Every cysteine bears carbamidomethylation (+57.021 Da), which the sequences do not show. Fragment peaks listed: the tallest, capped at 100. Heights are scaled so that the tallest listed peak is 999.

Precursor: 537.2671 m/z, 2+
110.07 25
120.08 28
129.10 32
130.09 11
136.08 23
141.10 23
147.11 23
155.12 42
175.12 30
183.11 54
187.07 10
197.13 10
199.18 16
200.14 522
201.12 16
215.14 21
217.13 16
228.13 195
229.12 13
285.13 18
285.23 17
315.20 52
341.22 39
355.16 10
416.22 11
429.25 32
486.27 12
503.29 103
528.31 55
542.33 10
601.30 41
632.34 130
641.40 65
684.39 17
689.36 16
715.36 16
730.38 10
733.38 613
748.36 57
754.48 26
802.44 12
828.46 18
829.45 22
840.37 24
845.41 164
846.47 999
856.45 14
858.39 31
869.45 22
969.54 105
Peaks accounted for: y1 +K = 147.11 | y4 +GPD = 416.22 | y6 +GQ = 601.30 | y7 +F = 748.36 | y8 +P = 845.41 | b2 +ID = 229.12 | y1-18 = 129.10 | y1-17 = 130.09 | a2 = 201.12 | imm(F) = 120.08
Possible identities: {"IDPFGQGPDK": 0.90}
PTMs: none
Molecular formula: C48H72N12O16
Calculated mass: 1072.5189 Da
Precursor mass error: +0.7 ppm
Intensity explained: 10%
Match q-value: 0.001
Precursor neutral mass: 1072.520 Da
Order taken from the database: I1-D2, G5-Q6, G7-D9
Likely co-fragmented peptide: EKDPTTGELLVNPAK (3+), giving y3 = 315.20 | y4 = 429.25 | y5 = 528.31 | y6 = 641.40 | y7 = 754.48 | b8 = 858.39

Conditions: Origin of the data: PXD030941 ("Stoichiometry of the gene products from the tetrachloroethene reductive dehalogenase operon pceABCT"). Proteins were subjected to digestion with trypsin. The spectra were recorded on Orbitrap Exploris 480.